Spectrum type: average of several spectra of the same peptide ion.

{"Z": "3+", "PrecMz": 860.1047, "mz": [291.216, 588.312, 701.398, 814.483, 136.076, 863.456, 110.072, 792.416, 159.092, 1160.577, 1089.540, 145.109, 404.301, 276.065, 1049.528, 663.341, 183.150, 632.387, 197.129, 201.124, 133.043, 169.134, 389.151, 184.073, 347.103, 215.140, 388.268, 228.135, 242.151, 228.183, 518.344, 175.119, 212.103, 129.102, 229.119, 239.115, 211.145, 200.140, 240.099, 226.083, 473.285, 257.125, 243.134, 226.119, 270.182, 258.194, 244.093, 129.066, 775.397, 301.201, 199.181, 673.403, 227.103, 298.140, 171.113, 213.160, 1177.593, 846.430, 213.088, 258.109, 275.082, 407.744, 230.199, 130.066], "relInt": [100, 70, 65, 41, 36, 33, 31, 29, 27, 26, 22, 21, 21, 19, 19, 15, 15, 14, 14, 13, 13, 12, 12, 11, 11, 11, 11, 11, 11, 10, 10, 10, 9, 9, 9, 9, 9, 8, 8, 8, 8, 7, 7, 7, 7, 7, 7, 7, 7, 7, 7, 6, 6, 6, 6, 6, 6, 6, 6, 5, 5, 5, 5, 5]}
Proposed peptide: [iTRAQ4plex]-LSQDILC[Carbamidomethyl]DALQQWAC[Carbamidomethyl]NNIK[iTRAQ4plex]
Posterior probability: 99%
Modified residues: an iTRAQ 4-plex tag on the N-terminus, carbamidomethylation on C7, carbamidomethylation on C15 and an iTRAQ 4-plex tag on K19
Formula: C105[13C]6H180N30[15N]2O34S2
Residues the ladder does not order: S2-Q3, C7-D8, L10-Q11
Peaks accounted for: 291.22 = y1, 404.30 = y2, 518.34 = y3, 632.39 = y4, 792.42 = y5, 863.46 = y6, 1049.53 = y7, 1177.59 = y8, 258.19 = b1, 473.29 = b3, 588.31 = b4, 701.40 = b5, 814.48 = b6, 1089.54 = b8, 1160.58 = b9, 775.40 = y5-NH3, 846.43 = y6-NH3, 230.20 = a1, 673.40 = a5, 200.14 = int(NI-CO), 201.12 = int(DI-CO), 228.14 = int(NI), 229.12 = int(DI), 242.15 = int(LQ), 244.09 = int(QD), 257.13 = int(QQ), 275.08 = int(C[Carbamidomethyl]N), 276.07 = int(C[Carbamidomethyl]D), 347.10 = int(C[Carbamidomethyl]DA), 389.15 = int(LC[Carbamidomethyl]D), 133.04 = Imm-C(cam), 159.09 = Imm-W, 145.11 = whole tag

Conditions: The sample was obtained from Plasmodium falciparum. The fragments were produced by HCD.